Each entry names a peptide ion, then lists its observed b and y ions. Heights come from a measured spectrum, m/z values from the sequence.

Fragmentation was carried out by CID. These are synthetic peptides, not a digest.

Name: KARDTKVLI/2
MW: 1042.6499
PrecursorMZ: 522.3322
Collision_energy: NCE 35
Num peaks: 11
245.186 11 y2+
350.709 2 b6++
400.243 24 b7++
456.785 100 b8++
458.285 5 y8++
471.267 11 b4+
472.349 4 y4+
573.397 5 y5+
700.410 13 b6+
799.478 18 b7+
912.562 4 b8+

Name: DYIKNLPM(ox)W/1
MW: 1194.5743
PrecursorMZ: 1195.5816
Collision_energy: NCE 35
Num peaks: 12
392.182 7 b3+
449.185 30 y3+
520.277 4 b4+
562.269 9 y4+
634.320 13 b5+
676.312 4 y5+
747.404 100 b6+
804.407 16 y6+
844.456 4 b7+
917.491 8 y7+
991.492 11 b8+
1080.555 19 y8+

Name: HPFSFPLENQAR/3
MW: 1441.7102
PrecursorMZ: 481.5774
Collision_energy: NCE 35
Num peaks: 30
175.119 13 y1+
187.611 3 y3++
191.597 3 b3++
235.119 25 b2+
244.632 11 y4++
246.156 15 y2+
308.648 3 b5++
309.154 10 y5++
357.174 100 b6++
365.696 6 y6++
374.215 10 y3+
382.187 6 b3+
413.716 28 b7++
414.222 83 y7++
469.219 56 b4+
487.756 3 y8++
488.258 47 y4+
531.272 3 y9++
535.259 13 b9++
599.288 60 b10++
604.807 20 y10++
616.288 79 b5+
617.300 93 y5+
634.807 16 b11++
653.333 8 y11++
713.341 4 b6+
730.384 11 y6+
826.425 19 b7+
827.437 10 y7+
955.467 4 b8+

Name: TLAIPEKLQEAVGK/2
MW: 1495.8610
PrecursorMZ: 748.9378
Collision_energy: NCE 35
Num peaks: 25
215.139 3 b2+
286.176 22 b3+
303.203 2 y3+
372.716 1 y7++
374.240 3 y4+
399.260 6 b4+
503.282 2 y5+
549.811 26 y10++
562.322 1 b10++
597.840 2 b11++
606.353 11 y11++
631.341 2 y6+
641.872 10 y12++
698.414 2 y13++
866.535 2 b8+
872.520 4 y8+
994.593 1 b9+
1001.563 2 y9+
1098.615 100 y10+
1123.636 3 b10+
1194.673 2 b11+
1211.699 3 y11+
1282.737 4 y12+
1293.741 5 b12+
1350.763 2 b13+

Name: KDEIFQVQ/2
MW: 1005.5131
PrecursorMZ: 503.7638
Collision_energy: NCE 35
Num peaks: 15
147.076 12 y1+
244.129 5 b2+
246.145 40 y2+
317.166 1 b5++
373.172 9 b3+
374.203 29 y3+
381.195 4 b6++
430.729 14 b7++
486.256 100 b4+
521.272 51 y4+
633.324 41 b5+
634.356 18 y5+
761.383 54 b6+
763.398 3 y6+
860.451 93 b7+

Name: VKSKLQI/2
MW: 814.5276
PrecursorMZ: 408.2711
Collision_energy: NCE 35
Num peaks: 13
132.102 2 y1+
228.171 15 b2+
260.160 2 y2+
315.203 2 b3+
342.724 10 b6++
358.737 29 y6++
373.245 3 y3+
443.298 2 b4+
501.340 3 y4+
556.382 3 b5+
588.372 100 y5+
684.440 6 b6+
716.466 4 y6+

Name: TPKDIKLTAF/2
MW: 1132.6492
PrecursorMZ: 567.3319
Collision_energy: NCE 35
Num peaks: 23
166.086 3 y1+
199.108 6 b2+
237.123 8 y2+
327.203 6 b3+
338.171 4 y3+
342.208 2 b6++
398.750 11 b7++
404.234 2 y7++
442.230 16 b4+
449.274 22 b8++
451.255 7 y4+
468.282 100 y8++
484.792 59 b9++
516.808 30 y9++
555.314 33 b5+
579.350 10 y5+
683.409 12 b6+
692.434 25 y6+
796.493 22 b7+
807.461 34 y7+
897.540 9 b8+
935.556 16 y8+
968.578 3 b9+

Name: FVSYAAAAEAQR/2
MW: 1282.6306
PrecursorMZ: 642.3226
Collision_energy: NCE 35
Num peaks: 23
247.144 18 b2+
303.178 19 y2+
323.169 1 y6++
334.176 9 b3+
374.215 39 y3+
394.206 3 y8++
475.738 5 y9++
497.239 7 b4+
503.257 92 y4+
519.254 23 y10++
568.277 41 b5+
568.788 16 y11++
574.294 100 y5+
710.351 37 b7+
716.369 99 y7+
781.388 38 b8+
787.406 59 y8+
910.430 22 b9+
950.469 19 y9+
981.468 17 b10+
1037.501 82 y10+
1109.526 16 b11+
1136.569 2 y11+

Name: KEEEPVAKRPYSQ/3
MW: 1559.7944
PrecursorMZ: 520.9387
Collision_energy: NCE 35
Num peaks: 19
234.108 2 y2+
258.145 1 b2+
389.714 2 y6++
425.233 6 y7++
474.767 1 y8++
494.225 6 y4+
523.293 7 y9++
534.296 2 b9++
587.814 4 y10++
613.283 3 b5+
650.326 8 y5+
652.336 31 y11++
664.354 3 b11++
707.870 36 b12++
712.351 4 b6+
716.857 100 y12++
778.421 6 y6+
783.388 2 b7+
849.458 11 y7+

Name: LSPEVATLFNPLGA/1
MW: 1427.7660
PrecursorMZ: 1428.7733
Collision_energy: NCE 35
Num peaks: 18
471.256 1 y5+
526.287 1 b5+
597.324 4 b6+
618.325 2 y6+
698.372 10 b7+
731.409 7 y7+
811.456 27 b8+
832.456 17 y8+
903.493 10 y9+
958.524 40 b9+
1002.562 4 y10+
1072.567 100 b10+
1131.604 1 y11+
1169.620 8 b11+
1228.657 75 y12+
1282.704 53 b12+
1315.689 3 y13+
1339.726 60 b13+